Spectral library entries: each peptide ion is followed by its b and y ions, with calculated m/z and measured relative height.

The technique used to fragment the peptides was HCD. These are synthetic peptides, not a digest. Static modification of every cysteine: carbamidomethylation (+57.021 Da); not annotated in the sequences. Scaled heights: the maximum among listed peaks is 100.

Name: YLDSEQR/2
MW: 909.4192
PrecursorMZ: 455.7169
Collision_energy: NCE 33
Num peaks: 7
175.119 7 y1
277.155 5 b2
303.178 19 y2
432.220 3 y3
519.252 35 y4
634.279 100 y5
747.363 33 y6

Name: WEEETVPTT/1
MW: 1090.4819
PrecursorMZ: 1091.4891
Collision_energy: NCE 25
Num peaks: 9
221.113 1 y2
316.129 26 b2
318.166 53 y3
417.234 15 y4
445.172 43 b3
574.214 43 b4
675.262 35 b5
774.330 100 b6
972.431 1 b8

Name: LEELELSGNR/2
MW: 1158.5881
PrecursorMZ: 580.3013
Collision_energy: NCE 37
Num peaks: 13
175.119 36 y1
243.134 100 b2
289.162 3 y2
346.183 19 y3
372.177 38 b3
433.215 54 y4
485.261 4 b4
546.299 67 y5
614.303 2 b5
675.342 68 y6
788.426 46 y7
917.469 60 y8
1046.511 15 y9

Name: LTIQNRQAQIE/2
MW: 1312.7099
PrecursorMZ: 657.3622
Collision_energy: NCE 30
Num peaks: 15
148.060 36 y1
215.139 50 b2
261.145 73 y2
389.203 9 y3
427.746 9 b7++
463.264 23 b8++
527.294 59 b9++
600.820 9 y10++
854.484 18 b7
858.443 41 y7
925.521 59 b8
986.501 50 y8
1053.580 100 b9
1099.585 32 y9
1200.633 9 y10